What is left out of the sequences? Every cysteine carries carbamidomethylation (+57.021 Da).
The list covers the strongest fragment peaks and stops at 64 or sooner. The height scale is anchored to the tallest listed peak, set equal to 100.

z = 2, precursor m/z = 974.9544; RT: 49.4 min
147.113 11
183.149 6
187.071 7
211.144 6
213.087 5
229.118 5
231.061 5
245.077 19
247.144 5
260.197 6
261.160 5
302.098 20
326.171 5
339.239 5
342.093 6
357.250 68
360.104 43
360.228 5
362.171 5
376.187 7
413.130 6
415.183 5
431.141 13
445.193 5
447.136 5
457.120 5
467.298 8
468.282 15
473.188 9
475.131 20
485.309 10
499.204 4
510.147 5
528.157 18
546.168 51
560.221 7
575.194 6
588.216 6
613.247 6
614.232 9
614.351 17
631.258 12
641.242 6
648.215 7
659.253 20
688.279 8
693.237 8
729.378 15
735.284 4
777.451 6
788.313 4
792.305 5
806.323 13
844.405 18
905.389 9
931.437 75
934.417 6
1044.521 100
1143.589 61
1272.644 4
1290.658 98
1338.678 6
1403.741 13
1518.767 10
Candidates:
1. ADDEDIFVLSDDEQPLK, probability 0.99
Mods: none; Precursor mass error: -0.4 ppm; Precursor neutral mass: 1947.894 Da
Fragment annotation:
  1044.521 y9
  1290.658 y11
  931.437 y8
  357.250 y3
  1143.589 y10
  546.168 b5
  360.104 DDE internal
  659.253 b6
  302.098 b3
  475.131 DDED internal
  245.077 DE internal
  528.157 b5-H2O
  844.405 y7
  614.351 y5
  468.282 y4-NH3
  729.378 y6
  431.141 b4
  806.323 b7
  1403.741 y12
  631.258 a6
  147.113 y1
  1518.767 y13
  485.309 y4
  905.389 b8
  473.188 DEDI internal
  467.298 y4-H2O
  187.071 b2
  376.187 DIF internal
  641.242 b6-H2O
  342.093 DDE-H2O internal
  260.197 y2
  211.144 PL internal
  413.130 b4-H2O
  183.149 PL-CO internal
  247.144 FV internal
  360.228 IFV internal
  447.136 SDDE internal
  231.061 DD internal
  229.118 DI internal
  261.160 IF internal
  339.239 y3-H2O
  788.313 b7-H2O
  1272.644 y11-H2O

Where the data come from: The specimen is from Prevotella intermedia ATCC 25611 = DSM 20706. The sample: strain: ATCC 25611. The digesting enzyme was trypsin. MS instrument: Orbitrap Fusion Lumos.